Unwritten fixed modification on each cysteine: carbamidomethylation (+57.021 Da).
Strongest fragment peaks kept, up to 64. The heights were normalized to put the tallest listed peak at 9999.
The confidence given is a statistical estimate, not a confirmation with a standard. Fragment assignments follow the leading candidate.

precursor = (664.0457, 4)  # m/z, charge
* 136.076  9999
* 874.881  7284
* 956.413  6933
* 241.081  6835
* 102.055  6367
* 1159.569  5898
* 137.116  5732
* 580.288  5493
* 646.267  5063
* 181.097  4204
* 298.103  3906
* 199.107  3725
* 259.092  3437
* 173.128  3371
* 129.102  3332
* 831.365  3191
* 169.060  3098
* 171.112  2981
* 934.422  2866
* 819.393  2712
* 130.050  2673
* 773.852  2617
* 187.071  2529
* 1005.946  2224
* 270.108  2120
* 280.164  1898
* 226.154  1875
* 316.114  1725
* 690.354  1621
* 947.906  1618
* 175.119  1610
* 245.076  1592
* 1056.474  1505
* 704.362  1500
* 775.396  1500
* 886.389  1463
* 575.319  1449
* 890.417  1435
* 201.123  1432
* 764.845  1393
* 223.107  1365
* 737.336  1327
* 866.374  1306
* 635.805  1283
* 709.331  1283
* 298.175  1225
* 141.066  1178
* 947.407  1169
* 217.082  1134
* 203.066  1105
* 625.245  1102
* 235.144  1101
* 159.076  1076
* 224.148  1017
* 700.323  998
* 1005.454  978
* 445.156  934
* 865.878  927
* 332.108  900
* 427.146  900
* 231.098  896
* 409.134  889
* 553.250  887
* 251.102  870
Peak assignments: {"a1+": 102.06, "immonium Y": 136.08, "a2+": 159.08, "b2-H2O+": 169.06, "internal-PT-CO": 171.11, "internal-TV-CO": 173.13, "internal-PT-H2O": 181.10, "b2+": 187.07, "internal-PT": 199.11, "internal-TV": 201.12, "internal-SD": 203.07, "internal-ES": 217.08, "internal-YS-CO": 223.11, "internal-PK": 226.15, "internal-EE-CO": 231.10, "internal-EE-H2O": 241.08, "internal-DE": 245.08, "internal-YS": 251.10, "internal-EE": 259.09, "internal-PTV-H2O": 280.16, "b3-H2O+": 298.10, "internal-PTV": 298.18, "b3+": 316.11, "internal-SDE": 332.11, "b4-H2O+": 427.15, "b4+": 445.16, "y10++": 580.29, "b6-H2O+": 625.25, "y11-H2O++": 635.81, "y6+": 690.35, "y12-H2O++": 700.32, "y12++": 709.33, "y13-H2O++": 764.85, "y13++": 773.85, "y7+": 819.39, "y14++": 831.37, "y15-H2O++": 865.88, "y15-NH3++": 866.37, "y15++": 874.88, "y8+": 934.42, "y16-H2O++": 947.41, "y16-NH3++": 947.91, "y16++": 956.41, "y17++": 1005.95, "y18++": 1056.47, "y10+": 1159.57}
Best hit: EGEEPTVYSDEEEPKDESARKND
Match probability: 0.99
PTMs: none; Chemical formula: C108H165N29O49; Error: +8.5 ppm; Cleavages seen: 14 of 22; Protein match: Membrane-associated progesterone receptor component 1 (PGRMC1, O00264); Measured neutral mass: 2652.154 Da; Order taken from the database: E1-G2, P14-K15, S18-D23

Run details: The sample was taken from Homo sapiens. Experimental condition: material: breast tumour tissue (FFPE) spiked with super-SILAC mix. Peptides were fragmented with HCD.